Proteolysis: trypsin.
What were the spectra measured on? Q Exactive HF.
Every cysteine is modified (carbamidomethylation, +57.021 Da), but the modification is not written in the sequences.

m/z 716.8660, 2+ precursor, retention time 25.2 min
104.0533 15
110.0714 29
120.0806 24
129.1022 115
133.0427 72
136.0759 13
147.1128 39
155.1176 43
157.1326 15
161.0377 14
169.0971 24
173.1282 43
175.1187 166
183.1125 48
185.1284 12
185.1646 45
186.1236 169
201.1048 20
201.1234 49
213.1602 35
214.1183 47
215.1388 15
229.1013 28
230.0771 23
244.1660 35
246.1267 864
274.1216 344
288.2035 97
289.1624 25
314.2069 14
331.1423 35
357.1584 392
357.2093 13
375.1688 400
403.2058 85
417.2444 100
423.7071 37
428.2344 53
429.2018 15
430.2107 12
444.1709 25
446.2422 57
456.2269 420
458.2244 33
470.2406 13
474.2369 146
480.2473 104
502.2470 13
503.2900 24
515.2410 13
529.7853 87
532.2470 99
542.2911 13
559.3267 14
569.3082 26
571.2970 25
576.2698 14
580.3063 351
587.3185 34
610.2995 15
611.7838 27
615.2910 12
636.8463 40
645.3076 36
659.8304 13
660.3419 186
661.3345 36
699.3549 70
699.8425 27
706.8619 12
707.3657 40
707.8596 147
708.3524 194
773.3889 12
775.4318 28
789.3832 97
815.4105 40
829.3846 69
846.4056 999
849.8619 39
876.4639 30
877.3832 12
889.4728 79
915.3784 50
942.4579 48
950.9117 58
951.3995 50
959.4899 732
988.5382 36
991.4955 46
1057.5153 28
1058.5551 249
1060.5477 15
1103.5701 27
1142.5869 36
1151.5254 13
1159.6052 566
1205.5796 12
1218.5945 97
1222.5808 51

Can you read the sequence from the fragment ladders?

For precursor m/z 716.8660 and charge 2+: neutral mass 1431.717 Da.

y ladder, read from the C-terminal end, beginning with water plus a proton (19.018):
y1 175.1187: +156.1009 = R
y2 289.1624: +114.0437 = N
y3 403.2058: +114.0434 = N
y4 532.2470: +129.0412 = E
y5 660.3419: +128.0949 = K
y6 789.3832: +129.0413 = E
y7 846.4056: +57.0224 = G
y8 959.4899: +113.0843 = L/I
y9 1058.5551: +99.0652 = V
y10 1159.6052: +101.0501 = T
How far from the last y ion to MH+? 273.12 = possibly C(+57.02) + L/I, or S + W

b series, N-terminal end first, starting from the mass of a proton (1.007):
b2 274.1216: +273.1143 = possibly C(+57.02) + L/I, or S + W
b3 375.1688: +101.0472 = T
b4 474.2369: +99.0681 = V
b5 587.3185: +113.0816 = L/I
b 773.3889: +186.0704 = possibly W, or A + D, or E + G

Sequence with mass gaps: [273.1143 Da]TVLGEKENNR. L is written for L/I.

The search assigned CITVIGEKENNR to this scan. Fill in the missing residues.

- C(cam)I: calculated 273.115, observed 273.1143
Calculated mass 1431.714 Da; observed 1431.717 Da.

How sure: firm
Annotated peaks: {"y1": 175.1187, "y2": 289.1624, "y3": 403.2058, "y4": 532.2470, "y5": 660.3419, "y6": 789.3832, "y7": 846.4056, "y7^2": 423.7071, "y8": 959.4899, "y8^2": 480.2473, "y9": 1058.5551, "y9^2": 529.7853, "y10": 1159.6052, "y10^2": 580.3063, "y11^2": 636.8463, "b2": 274.1216, "b3": 375.1688, "b4": 474.2369, "b5": 587.3185, "b7": 773.3889, "y7-NH3": 829.3846, "y8-NH3": 942.4579, "y10-NH3": 1142.5869, "y10-H2O^2": 571.2970, "b3-H2O": 357.1584, "b4-H2O": 456.2269, "b5-H2O": 569.3082, "a1": 133.0427, "a2": 246.1267, "a4": 446.2422, "a5": 559.3267, "parent-H2O^2": 707.8596, "parent-NH3^2": 708.3524, "internal TV-CO": 173.1282, "internal TV-H2O": 183.1125, "internal VI-CO": 185.1646, "internal TV": 201.1234, "internal VI": 213.1602, "internal IT": 215.1388, "internal ITV": 314.2069}